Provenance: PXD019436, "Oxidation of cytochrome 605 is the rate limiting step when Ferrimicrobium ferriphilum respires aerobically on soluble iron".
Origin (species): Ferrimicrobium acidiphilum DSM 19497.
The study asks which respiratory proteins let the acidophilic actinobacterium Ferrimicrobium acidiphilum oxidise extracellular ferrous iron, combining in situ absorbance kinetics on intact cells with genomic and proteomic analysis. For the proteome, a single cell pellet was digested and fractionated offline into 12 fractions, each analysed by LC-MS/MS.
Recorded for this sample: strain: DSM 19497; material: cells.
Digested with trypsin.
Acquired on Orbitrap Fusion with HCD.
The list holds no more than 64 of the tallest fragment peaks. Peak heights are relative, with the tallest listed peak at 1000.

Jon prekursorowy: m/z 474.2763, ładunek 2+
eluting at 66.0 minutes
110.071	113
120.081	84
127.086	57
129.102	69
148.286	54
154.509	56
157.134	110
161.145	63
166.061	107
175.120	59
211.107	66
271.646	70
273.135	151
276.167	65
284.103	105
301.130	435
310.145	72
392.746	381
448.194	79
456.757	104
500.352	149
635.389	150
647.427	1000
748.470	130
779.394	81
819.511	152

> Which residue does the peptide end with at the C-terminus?
Arginine, i.e. R.

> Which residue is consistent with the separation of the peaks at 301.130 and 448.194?
A difference of 147.064 is observed; it matches phenylalanine (F), residue mass 147.068.

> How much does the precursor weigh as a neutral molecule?
The expression (m/z − 1.00728) × 2 evaluates to 946.538 Da.

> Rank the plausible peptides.
1. YHFVIIR - 98%

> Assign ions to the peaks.
mz,ion
110.071,immonium H
120.081,immonium F
175.120,y1
273.135,a2
301.130,b2
392.746,y6++
448.194,b3
500.352,y4
647.427,y5